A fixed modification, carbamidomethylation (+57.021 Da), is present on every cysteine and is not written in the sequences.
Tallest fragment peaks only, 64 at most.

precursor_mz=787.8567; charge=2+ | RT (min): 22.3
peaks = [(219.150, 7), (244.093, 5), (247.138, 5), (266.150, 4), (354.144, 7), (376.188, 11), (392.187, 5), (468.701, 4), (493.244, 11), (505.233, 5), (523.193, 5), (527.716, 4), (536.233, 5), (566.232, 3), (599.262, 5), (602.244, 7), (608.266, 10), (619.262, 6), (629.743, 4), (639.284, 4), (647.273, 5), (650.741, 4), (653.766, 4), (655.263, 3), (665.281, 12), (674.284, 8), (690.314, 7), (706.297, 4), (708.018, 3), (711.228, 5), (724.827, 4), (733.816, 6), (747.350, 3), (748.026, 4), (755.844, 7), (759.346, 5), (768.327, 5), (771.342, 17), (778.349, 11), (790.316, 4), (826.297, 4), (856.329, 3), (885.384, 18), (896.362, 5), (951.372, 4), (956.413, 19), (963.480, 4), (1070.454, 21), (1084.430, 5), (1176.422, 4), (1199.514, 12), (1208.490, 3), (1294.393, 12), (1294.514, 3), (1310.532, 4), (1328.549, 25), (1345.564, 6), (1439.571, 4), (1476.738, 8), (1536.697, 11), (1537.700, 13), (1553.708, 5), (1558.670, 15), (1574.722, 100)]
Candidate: FVEENANYDTNMK, probability 90%
Chemical formula: C67H99N17O25S
Monoisotopic mass: 1573.6719 Da
Precursor mass error: +17.1 ppm
Explained intensity: 33%
Backbone bonds with an ion: 8 of 12
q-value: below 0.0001
Organism: Flavobacterium johnsoniae
Observed mass: 1573.699 Da
Order taken from the database: F1-V2, T10-K13
Annotated peaks:
y11	1328.549
y9	1070.454
y8	956.413
y7	885.384
y6	771.342
y10	1199.514
b3	376.188
y4	493.244
y5	608.266
b6	690.314
b5-NH3	602.244
a2	219.150
b5	619.262
b4	505.233
y11-H2O	1310.532

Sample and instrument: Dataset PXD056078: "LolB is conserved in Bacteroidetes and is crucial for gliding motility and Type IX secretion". The sample was taken from Flavobacterium johnsoniae. Peptides were produced with trypsin as the protease. Instrument | timsTOF Pro.